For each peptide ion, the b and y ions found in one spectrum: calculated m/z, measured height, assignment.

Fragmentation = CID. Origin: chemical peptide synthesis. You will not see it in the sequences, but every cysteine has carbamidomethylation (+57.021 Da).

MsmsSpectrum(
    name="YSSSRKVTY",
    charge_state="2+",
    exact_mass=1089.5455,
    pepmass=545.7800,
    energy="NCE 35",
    masses=np.array([182.081,251.103,255.650,283.129,291.138,333.700,338.135,355.185,377.216,382.197,404.719,420.732,425.167,455.243,464.248,510.292,581.268,666.393,709.363,753.425,808.431,840.457,909.479,927.489]),
    heights=np.array([0.121,0.207,0.004,0.617,0.004,0.003,0.015,0.015,0.022,0.041,0.304,0.488,0.018,0.773,1.000,0.089,0.075,0.044,0.247,0.102,0.929,0.403,0.062,0.115]),
    ion=["y(1)","b(2)","y(4)++","y(2)","b(5)++","y(5)++","b(3)","b(6)++","y(6)++","y(3)","b(7)++","y(7)++","b(4)","b(8)++","y(8)++","y(4)","b(5)","y(5)","b(6)","y(6)","b(7)","y(7)","b(8)","y(8)"]
)

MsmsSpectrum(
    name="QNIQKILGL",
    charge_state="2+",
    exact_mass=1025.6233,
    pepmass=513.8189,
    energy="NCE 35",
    masses=np.array([189.123,243.109,272.197,302.207,306.677,336.226,356.193,363.219,392.768,415.292,419.761,448.272,449.790,484.251,543.386,612.346,671.445,725.430,784.529,838.515,895.536,898.572]),
    heights=np.array([0.730,0.217,0.006,0.417,0.003,0.020,0.296,0.065,0.270,0.137,0.408,0.933,0.111,0.208,1.000,0.052,0.679,0.280,0.370,0.516,0.161,0.023]),
    ion=["y(2)","b(2)","y(5)++","y(3)","b(5)++","y(6)++","b(3)","b(6)++","y(7)++","y(4)","b(7)++","b(8)++","y(8)++","b(4)","y(5)","b(5)","y(6)","b(6)","y(7)","b(7)","b(8)","y(8)"]
)

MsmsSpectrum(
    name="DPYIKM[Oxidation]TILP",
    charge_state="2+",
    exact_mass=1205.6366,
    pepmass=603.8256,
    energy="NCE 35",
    masses=np.array([213.087,229.155,309.168,342.239,376.150,416.254,433.210,443.286,489.234,489.752,497.786,546.294,546.312,590.322,617.329,718.417,764.365,831.501,865.412,978.496,994.564,1091.581,1091.617]),
    heights=np.array([0.006,0.144,0.002,0.009,0.055,0.005,0.009,0.009,0.197,0.197,0.056,1.000,1.000,0.033,0.012,0.582,0.014,0.034,0.024,0.463,0.012,0.856,0.856]),
    ion=["b(2)","y(2)","b(5)++","y(3)","b(3)","y(7)++","b(7)++","y(4)","b(4)","b(8)++","y(8)++","b(9)++","y(9)++","y(5)","b(5)","y(6)","b(6)","y(7)","b(7)","b(8)","y(8)","b(9)","y(9)"]
)

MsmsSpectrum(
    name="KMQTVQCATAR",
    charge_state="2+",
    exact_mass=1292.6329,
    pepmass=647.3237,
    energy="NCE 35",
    masses=np.array([246.156,260.143,347.204,388.201,403.203,418.241,438.707,474.225,489.249,517.756,524.749,560.268,578.271,583.276,588.317,706.330,716.376,805.398,876.407,906.446,947.444,1034.505,1048.491,1119.529,1165.545]),
    heights=np.array([0.141,0.139,0.100,0.086,0.009,0.153,0.009,0.007,0.050,0.040,0.087,0.051,0.431,0.173,0.269,1.000,0.068,0.467,0.036,0.921,0.047,0.830,0.132,0.067,0.690]),
    ion=["y(2)","b(2)","y(3)","b(3)","y(7)++","y(4)","b(7)++","b(8)++","b(4)","y(9)++","b(9)++","b(10)++","y(5)","y(10)++","b(5)","y(6)","b(6)","y(7)","b(7)","y(8)","b(8)","y(9)","b(9)","b(10)","y(10)"]
)

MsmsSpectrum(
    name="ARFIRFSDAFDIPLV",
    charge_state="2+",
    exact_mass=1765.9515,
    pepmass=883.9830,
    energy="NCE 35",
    masses=np.array([328.223,375.214,439.753,441.307,488.298,497.267,532.785,556.334,606.320,640.338,644.399,663.833,703.403,720.375,768.902,770.414,774.440,791.468,825.444,848.464,878.500,889.467,976.499,993.526,1064.564,1123.567,1211.632,1279.668,1326.659,1392.752,1439.743,1536.796,1539.821]),
    heights=np.array([0.034,0.002,0.005,0.042,0.009,0.071,0.005,0.001,0.024,0.005,0.007,1.000,0.006,0.146,0.019,0.003,0.015,0.008,0.046,0.013,0.001,0.001,0.028,0.085,0.003,0.002,0.001,0.002,0.065,0.001,0.008,0.001,0.005]),
    ion=["y(3)","b(3)","b(7)++","y(4)","b(4)","b(8)++","b(9)++","y(5)","b(10)++","y(11)++","b(5)","b(11)++","y(6)","b(12)++","b(13)++","y(13)++","y(7)","b(6)","b(14)++","y(14)++","b(7)","y(8)","y(9)","b(8)","b(9)","y(10)","b(10)","y(11)","b(11)","y(12)","b(12)","b(13)","y(13)"]
)

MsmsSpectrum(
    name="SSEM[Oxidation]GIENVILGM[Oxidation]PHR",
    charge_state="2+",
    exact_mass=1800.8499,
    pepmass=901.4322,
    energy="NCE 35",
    masses=np.array([304.114,312.178,409.231,451.149,508.171,556.266,591.308,613.287,621.255,647.850,676.361,726.372,749.879,750.297,814.400,839.456,864.340,938.524,963.409,1052.567,1076.493,1181.609,1189.577,1246.598,1294.694,1351.715,1393.634,1490.687,1498.750,1627.745,1627.793]),
    heights=np.array([0.009,0.016,0.672,0.034,0.036,0.154,0.011,1.000,0.086,0.014,0.032,0.905,0.222,0.222,0.121,0.864,0.088,0.185,0.292,0.398,0.226,0.585,0.223,0.066,0.059,0.127,0.203,0.003,0.006,0.078,0.078]),
    ion=["b(3)","y(2)","y(3)","b(4)","b(5)","y(4)","y(10)++","y(5)","b(6)","y(11)++","y(12)++","y(6)","y(13)++","b(7)","y(14)++","y(7)","b(8)","y(8)","b(9)","y(9)","b(10)","y(10)","b(11)","b(12)","y(11)","y(12)","b(13)","b(14)","y(13)","b(15)","y(14)"]
)

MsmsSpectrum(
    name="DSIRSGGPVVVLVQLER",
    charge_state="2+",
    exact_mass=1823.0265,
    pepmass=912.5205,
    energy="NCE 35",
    masses=np.array([304.162,316.150,417.246,435.227,472.251,478.300,484.762,534.296,545.304,559.283,576.361,590.838,616.305,633.382,640.372,644.373,673.326,676.898,704.401,754.949,757.457,770.379,811.491,825.465,855.007,856.525,869.448,955.594,968.516,1054.662,1067.584,1151.715,1180.668,1208.736,1265.758,1279.737,1352.790,1407.795,1520.880,1621.975,1649.922]),
    heights=np.array([0.001,0.001,0.008,0.005,0.021,0.001,0.017,0.019,0.019,0.007,0.005,0.013,0.005,0.001,0.004,0.020,0.009,0.001,0.002,0.016,0.039,0.005,0.023,0.007,1.000,0.071,0.025,0.031,0.040,0.007,0.041,0.051,0.037,0.028,0.052,0.040,0.095,0.015,0.009,0.008,0.054]),
    ion=["y(2)","b(3)","y(3)","b(9)++","b(4)","y(8)++","b(10)++","b(11)++","y(4)","b(5)","y(10)++","b(12)++","b(6)","y(12)++","b(13)++","y(5)","b(7)","y(13)++","b(14)++","y(14)++","y(6)","b(8)","y(15)++","b(16)++","y(16)++","y(7)","b(9)","y(8)","b(10)","y(9)","b(11)","y(10)","b(12)","y(11)","y(12)","b(13)","y(13)","b(14)","b(15)","y(15)","b(16)"]
)

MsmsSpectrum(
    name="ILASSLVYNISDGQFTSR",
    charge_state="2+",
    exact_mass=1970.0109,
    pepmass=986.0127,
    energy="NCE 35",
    masses=np.array([298.213,363.199,385.245,472.277,510.267,585.361,638.326,684.429,695.347,750.378,810.374,837.410,847.492,872.929,897.406,961.535,1010.490,1074.619,1124.533,1161.651,1276.678,1287.596,1333.700,1386.665,1461.758,1499.749,1586.781,1608.827,1673.813,1709.875,1744.850,1796.906]),
    heights=np.array([0.005,0.132,0.015,0.034,0.379,0.104,0.108,0.221,0.382,0.012,0.403,0.058,0.154,0.076,1.000,0.146,0.251,0.465,0.552,0.121,0.179,0.748,0.030,0.291,0.158,0.038,0.021,0.102,0.009,0.050,0.005,0.023]),
    ion=["b(3)","y(3)","b(4)","b(5)","y(4)","b(6)","y(5)","b(7)","y(6)","y(13)++","y(7)","y(15)++","b(8)","y(16)++","y(8)","b(9)","y(9)","b(10)","y(10)","b(11)","b(12)","y(11)","b(13)","y(12)","b(14)","y(13)","y(14)","b(15)","y(15)","b(16)","y(16)","b(17)"]
)

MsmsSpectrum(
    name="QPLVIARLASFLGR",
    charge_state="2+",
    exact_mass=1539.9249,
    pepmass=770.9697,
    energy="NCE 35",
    masses=np.array([226.119,232.140,339.203,345.224,382.227,438.271,446.292,460.277,492.293,495.796,525.327,551.355,552.338,579.325,598.861,601.872,622.392,650.362,655.403,658.414,683.914,706.940,763.446,778.493,891.577,919.547,962.615,990.584,1049.647,1103.668,1196.715,1202.737,1309.799,1315.821,1366.821,1412.874]),
    heights=np.array([0.003,0.002,0.005,0.011,0.002,0.005,0.005,0.008,0.013,0.004,0.003,0.005,0.007,0.024,0.006,0.009,0.014,0.043,0.013,0.033,0.039,0.062,1.000,0.007,0.005,0.007,0.019,0.014,0.010,0.008,0.007,0.006,0.005,0.002,0.033,0.005]),
    ion=["b(2)","y(2)","b(3)","y(3)","y(7)++","b(4)","b(8)++","y(8)++","y(4)","y(9)++","b(10)++","b(5)","y(10)++","y(5)","b(11)++","y(11)++","b(6)","y(6)","b(12)++","y(12)++","b(13)++","y(13)++","y(7)","b(7)","b(8)","y(8)","b(9)","y(9)","b(10)","y(10)","b(11)","y(11)","b(12)","y(12)","b(13)","y(13)"]
)

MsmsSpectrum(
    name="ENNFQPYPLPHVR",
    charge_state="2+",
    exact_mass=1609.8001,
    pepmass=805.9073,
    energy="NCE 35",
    masses=np.array([244.093,274.187,358.136,411.246,441.253,505.204,508.299,553.809,621.383,627.343,633.263,669.317,684.365,718.436,718.852,730.315,741.386,881.499,893.379,978.552,990.432,1103.516,1106.611,1200.568,1253.679,1337.627,1367.722,1436.696,1481.765]),
    heights=np.array([0.006,0.013,0.025,0.007,0.008,0.062,0.350,0.005,0.019,0.012,0.091,0.001,0.082,0.316,0.316,0.012,0.046,0.053,0.047,1.000,0.007,0.090,0.154,0.003,0.029,0.020,0.010,0.048,0.001]),
    ion=["b(2)","y(2)","b(3)","y(3)","y(7)++","b(4)","y(4)","y(9)++","y(5)","y(10)++","b(5)","b(11)++","y(11)++","y(6)","b(12)++","b(6)","y(12)++","y(7)","b(7)","y(8)","b(8)","b(9)","y(9)","b(10)","y(10)","b(11)","y(11)","b(12)","y(12)"]
)